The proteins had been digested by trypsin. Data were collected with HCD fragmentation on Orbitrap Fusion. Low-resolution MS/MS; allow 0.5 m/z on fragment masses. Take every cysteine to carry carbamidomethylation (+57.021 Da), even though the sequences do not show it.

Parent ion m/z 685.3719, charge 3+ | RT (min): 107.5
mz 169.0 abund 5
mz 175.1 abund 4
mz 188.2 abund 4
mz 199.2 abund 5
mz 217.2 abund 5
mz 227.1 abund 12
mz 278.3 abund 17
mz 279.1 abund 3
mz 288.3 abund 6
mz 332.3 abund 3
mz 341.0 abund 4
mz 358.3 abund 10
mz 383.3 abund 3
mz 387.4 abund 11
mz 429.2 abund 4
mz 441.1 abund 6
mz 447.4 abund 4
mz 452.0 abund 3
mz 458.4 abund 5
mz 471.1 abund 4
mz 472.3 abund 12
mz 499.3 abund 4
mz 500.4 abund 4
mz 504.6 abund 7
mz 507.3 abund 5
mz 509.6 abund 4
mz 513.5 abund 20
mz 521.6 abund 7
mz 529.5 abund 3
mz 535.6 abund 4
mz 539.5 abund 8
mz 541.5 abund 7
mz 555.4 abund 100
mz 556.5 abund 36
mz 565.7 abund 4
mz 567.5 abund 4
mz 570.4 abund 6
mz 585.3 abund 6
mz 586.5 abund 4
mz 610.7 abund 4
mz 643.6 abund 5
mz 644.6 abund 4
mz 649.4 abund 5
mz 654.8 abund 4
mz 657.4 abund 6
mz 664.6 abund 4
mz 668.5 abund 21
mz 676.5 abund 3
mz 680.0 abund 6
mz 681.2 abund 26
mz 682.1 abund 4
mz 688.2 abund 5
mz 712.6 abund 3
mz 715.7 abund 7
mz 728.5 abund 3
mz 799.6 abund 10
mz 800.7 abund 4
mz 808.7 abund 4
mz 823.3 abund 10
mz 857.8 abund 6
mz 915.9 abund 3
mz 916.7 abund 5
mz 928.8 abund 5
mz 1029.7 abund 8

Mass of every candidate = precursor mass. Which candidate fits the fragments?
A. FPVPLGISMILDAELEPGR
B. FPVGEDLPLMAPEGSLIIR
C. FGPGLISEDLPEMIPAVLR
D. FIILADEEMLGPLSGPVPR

Result: C, FGPGLISEDLPEMIPAVLR. Tally of matched b and y ions: 5 for A, 3 for B, 14 for C and 1 for D.

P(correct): 99%
Interpreted peaks: {"y1+ +R": 175.1, "y2+ +L": 288.3, "y3+ +V": 387.4, "y4+ +A": 458.4, "y5+ +P": 555.4, "y5++": 278.3, "y6+ +I": 668.5, "y7+ +M": 799.6, "y9++ +PE": 513.5, "b5+": 472.3, "b10+": 1029.7, "y5+ M+1": 556.5, "y7+ M+1": 800.7}